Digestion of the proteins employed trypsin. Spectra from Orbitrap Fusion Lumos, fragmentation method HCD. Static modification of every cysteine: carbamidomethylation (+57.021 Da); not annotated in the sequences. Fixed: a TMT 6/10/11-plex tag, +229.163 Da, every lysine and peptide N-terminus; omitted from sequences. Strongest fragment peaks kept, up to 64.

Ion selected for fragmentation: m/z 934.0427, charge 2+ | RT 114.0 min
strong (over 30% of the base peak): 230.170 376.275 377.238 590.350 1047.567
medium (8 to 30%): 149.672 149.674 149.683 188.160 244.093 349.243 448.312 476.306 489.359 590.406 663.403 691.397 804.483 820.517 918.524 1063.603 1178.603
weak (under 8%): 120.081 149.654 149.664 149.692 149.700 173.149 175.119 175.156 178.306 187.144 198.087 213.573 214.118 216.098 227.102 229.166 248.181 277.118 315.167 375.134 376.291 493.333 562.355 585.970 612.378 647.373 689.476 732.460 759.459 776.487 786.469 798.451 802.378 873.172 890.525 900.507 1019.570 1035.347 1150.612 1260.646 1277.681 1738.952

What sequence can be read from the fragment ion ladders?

Precursor: m/z 934.0427; charge: 2+; neutral mass: 1866.071 Da.

y series, read from the C-terminus, beginning at water plus a proton (19.018):
y1 376.275: +357.257 = K(+229.16)
y2 489.359: +113.084 = L/I
y3 590.406: +101.047 = T
y4 689.476: +99.070 = V
y5 820.517: +131.041 = M
y7 1063.603: +243.086 = maybe D + Q, or E + N, or G + W; order not shown
Difference between MH+ and the last y ion: 803.48 = residues not identified by this step

The b ions, taken from the N-terminus, build up from a proton (1.007):
b1 377.238: +376.231 = F with the terminal +229.16
b2 476.306: +99.068 = V
b3 590.350: +114.044 = N
b4 691.397: +101.047 = T
b5 804.483: +113.086 = L/I
b6 918.524: +114.041 = N
b7 1047.567: +129.043 = E
b8 1178.603: +131.036 = M
b9 1277.681: +99.078 = V
Subtracting water and the last b ion from MH+: 571.39 = residues not identified by this step

Assigned peptide FVNTLNEMVTIK, theoretical mass 1866.069 Da. The masses do not tell L from I, so that choice is not read from the ladders.

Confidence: firm
Annotation: {"y1": 376.275, "y2": 489.359, "y3": 590.406, "y4": 689.476, "y5": 820.517, "y7": 1063.603, "b1": 377.238, "b2": 476.306, "b3": 590.350, "b4": 691.397, "b5": 804.483, "b6": 918.524, "b7": 1047.567, "b8": 1178.603, "b9": 1277.681, "b5-18": 786.469, "b6-18": 900.507, "b9-17": 1260.646, "a1": 349.243, "a2": 448.312, "a3": 562.355, "a4": 663.403, "a5": 776.487, "a6": 890.525, "a7": 1019.570, "a8": 1150.612, "internal-NT-18": 198.087, "internal-VN": 214.118, "internal-NT": 216.098, "internal-NE": 244.093, "internal-VNT": 315.167, "internal-NEM": 375.134, "imm(F)": 120.081, "tag ion": 230.170}